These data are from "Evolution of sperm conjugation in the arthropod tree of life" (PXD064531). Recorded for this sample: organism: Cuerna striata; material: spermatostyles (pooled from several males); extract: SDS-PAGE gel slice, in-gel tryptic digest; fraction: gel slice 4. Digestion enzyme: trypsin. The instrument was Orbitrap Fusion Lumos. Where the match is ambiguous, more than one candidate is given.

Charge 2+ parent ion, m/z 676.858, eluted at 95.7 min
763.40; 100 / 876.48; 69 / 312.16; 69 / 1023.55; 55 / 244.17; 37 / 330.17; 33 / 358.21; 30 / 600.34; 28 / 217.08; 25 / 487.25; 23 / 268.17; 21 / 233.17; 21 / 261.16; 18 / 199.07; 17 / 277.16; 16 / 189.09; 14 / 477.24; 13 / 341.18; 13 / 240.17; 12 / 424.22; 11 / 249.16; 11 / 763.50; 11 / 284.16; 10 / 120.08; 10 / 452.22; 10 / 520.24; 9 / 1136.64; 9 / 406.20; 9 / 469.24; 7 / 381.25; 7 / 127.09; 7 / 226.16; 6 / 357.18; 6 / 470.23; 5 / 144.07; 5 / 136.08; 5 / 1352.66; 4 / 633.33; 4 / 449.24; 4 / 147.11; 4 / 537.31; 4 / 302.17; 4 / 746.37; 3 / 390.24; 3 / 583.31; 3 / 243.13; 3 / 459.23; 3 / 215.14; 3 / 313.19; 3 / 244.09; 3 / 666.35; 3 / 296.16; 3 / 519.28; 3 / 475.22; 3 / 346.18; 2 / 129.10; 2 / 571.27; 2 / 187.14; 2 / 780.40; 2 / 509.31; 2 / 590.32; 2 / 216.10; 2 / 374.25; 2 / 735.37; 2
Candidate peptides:
- DTLFIYLENPK (0.99)
Share of listed intensity explained: 86%; Bonds covered: 9 of 10; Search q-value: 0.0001; Order not shown by the fragments: D1-T2
Fragment assignments:
  120.08 immonium F
  129.10 y(1)-H2O
  136.08 immonium Y
  147.11 y(1)
  187.14 TL-CO internal
  189.09 a(2)
  199.07 b(2)-H2O
  215.14 TL internal
  216.10 EN-CO internal
  217.08 b(2)
  226.16 y(2)-H2O
  233.17 LF-CO internal
  243.13 LE internal
  244.09 EN internal
  244.17 y(2)
  249.16 IY-CO internal
  261.16 LF internal
  277.16 IY internal
  302.17 a(3)
  312.16 b(3)-H2O
  330.17 b(3)
  341.18 y(3)-NH3
  357.18 LEN internal
  358.21 y(3)
  374.25 LFI internal
  390.24 IYL internal
  406.20 YLE internal
  424.22 FIY internal
  449.24 a(4)
  459.23 b(4)-H2O
  469.24 y(4)-H2O
  477.24 b(4)
  487.25 y(4)
  519.28 IYLE internal
  520.24 YLEN internal
  537.31 LFIY internal
  583.31 y(5)-NH3
  590.32 b(5)
  600.34 y(5)
  735.37 b(6)-H2O
  746.37 y(6)-NH3
  763.40 y(6)
  876.48 y(7)
  1023.55 y(8)
  1136.64 y(9)